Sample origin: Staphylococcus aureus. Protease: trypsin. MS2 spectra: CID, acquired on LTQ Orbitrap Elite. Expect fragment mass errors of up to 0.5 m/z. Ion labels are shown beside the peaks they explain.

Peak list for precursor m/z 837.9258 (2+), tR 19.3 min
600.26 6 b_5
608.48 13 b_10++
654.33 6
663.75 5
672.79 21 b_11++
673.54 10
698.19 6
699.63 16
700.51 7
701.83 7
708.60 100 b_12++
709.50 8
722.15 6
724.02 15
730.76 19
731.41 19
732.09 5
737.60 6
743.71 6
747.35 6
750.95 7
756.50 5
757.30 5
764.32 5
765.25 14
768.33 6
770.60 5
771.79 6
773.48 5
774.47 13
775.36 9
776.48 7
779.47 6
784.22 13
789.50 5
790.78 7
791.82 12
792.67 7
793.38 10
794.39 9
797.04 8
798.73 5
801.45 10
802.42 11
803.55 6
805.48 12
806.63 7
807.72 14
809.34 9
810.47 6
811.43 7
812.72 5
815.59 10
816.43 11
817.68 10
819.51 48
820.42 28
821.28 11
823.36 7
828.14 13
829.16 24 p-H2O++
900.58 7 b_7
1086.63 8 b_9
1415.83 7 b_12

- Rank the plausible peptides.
  VDRTQHYSVEEAIK (prob. 99%)

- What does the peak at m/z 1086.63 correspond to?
  m/z 1086.63 represents b_9, namely the first 9 residues (VDRTQHYSV), charge 1+.

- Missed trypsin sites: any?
  The enzyme failed to cut after R3, giving a count of 1.